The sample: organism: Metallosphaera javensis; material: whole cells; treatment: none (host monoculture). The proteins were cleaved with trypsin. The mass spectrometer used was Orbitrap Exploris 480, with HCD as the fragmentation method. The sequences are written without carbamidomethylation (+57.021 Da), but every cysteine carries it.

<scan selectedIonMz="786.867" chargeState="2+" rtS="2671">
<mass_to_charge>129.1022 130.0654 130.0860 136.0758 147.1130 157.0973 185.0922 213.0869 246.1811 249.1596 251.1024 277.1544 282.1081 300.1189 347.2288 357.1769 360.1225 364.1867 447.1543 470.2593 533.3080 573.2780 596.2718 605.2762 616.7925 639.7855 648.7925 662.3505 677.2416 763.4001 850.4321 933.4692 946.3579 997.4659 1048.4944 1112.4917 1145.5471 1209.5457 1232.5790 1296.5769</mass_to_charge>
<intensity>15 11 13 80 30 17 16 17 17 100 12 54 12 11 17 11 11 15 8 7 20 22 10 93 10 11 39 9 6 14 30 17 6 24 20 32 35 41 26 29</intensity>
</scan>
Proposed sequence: LYSPDM[Oxidation]STEWTVK (firm)
Formula: C70H105N15O24S | Calculated monoisotopic mass: 1571.7178 Da | Explained intensity: 96% | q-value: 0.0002 | Measured neutral mass: 1571.719 Da | Order not fixed by the main ion series: L1-Y2
What each peak is:
| m/z | ion |
|---|---|
| 147.1130 | y1 +K |
| 246.1811 | y2 +V |
| 347.2288 | y3 +T |
| 533.3080 | y4 +W |
| 662.3505 | y5 +E |
| 763.4001 | y6 +T |
| 850.4321 | y7 +S |
| 997.4659 | y8 +M[Oxidation] |
| 1112.4917 | y9 +D |
| 1209.5457 | y10 +P |
| 605.2762 | y10²⁺ |
| 1296.5769 | y11 +S |
| 648.7925 | y11²⁺ |
| 277.1544 | b2 +LY |
| 364.1867 | b3 +S |
| 129.1022 | y1-H2O |
| 130.0860 | y1-NH3 |
| 933.4692 | y8-CH4SO |
| 1048.4944 | y9-CH4SO |
| 1145.5471 | y10-CH4SO |
| 573.2780 | y10-CH4SO²⁺ |
| 596.2718 | y10-H2O²⁺ |
| 1232.5790 | y11-CH4SO |
| 616.7925 | y11-CH4SO²⁺ |
| 639.7855 | y11-H2O²⁺ |
| 249.1596 | a2 |
| 157.0973 | internal-SP-CO |
| 185.0922 | internal-SP |
| 213.0869 | internal-PD |
| 251.1024 | internal-YS |
| 282.1081 | internal-SPD-H2O |
| 300.1189 | internal-SPD |
| 360.1225 | internal-PDM[Oxidation] |
| 447.1543 | internal-SPDM[Oxidation] |
| 677.2416 | internal-PDM[Oxidation]STE |
| 136.0758 | Y immonium |